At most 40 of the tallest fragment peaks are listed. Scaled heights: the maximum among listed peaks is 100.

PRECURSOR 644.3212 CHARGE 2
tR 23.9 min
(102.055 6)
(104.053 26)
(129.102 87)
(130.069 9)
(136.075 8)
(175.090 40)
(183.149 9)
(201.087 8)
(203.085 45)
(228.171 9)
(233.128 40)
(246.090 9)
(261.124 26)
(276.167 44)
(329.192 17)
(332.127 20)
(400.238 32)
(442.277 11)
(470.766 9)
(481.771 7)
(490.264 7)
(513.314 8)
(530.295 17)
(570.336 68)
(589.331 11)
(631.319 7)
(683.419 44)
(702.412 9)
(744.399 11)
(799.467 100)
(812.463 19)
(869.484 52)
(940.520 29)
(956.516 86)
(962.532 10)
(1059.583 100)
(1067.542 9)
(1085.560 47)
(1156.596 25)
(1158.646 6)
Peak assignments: y3+ +GPR at 329.192, y4+ +L at 442.277, y5+ +A at 513.314, y6+ +G at 570.336, y7+ +L at 683.419, y8+ +E at 812.463, y9+ +G at 869.484, y10+ +S at 956.516, y11+ +E at 1085.560, y12+ +A at 1156.596, b2+ +MA at 203.085, b3+ +E at 332.127, y11-H2O+ at 1067.542, a2+ at 175.090, internal-AE at 201.087, imm(E) at 102.055, imm(M) at 104.053
Likeliest peptide: MAESGELGALGPR
Confidence: 99%
PTMs: none; Elemental formula: C53H90N16O19S; Theoretical neutral mass: 1286.6289 Da; Precursor error: -0.8 ppm; Backbone bonds with an ion: 10 of 12; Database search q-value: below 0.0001
Likely also present: KVPYPLVVDTR/2 at m/z 643.88, with b2+ at 228.171, y2+ at 276.167, y4+ at 490.264, y5+ at 589.331, y6+ at 702.412, y7+ at 799.467, y8+ at 962.532, y9+ at 1059.583, y10+ at 1158.646

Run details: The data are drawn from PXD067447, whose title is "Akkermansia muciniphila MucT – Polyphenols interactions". Source species: Akkermansia muciniphila ATCC BAA-835. Sample details: strain: MucT (ATCC BAA-835); material: cells; medium: basal medium; treatment: vehicle control; time: 12 h. Enzyme: trypsin. Instrument: Orbitrap Exploris 480, HCD.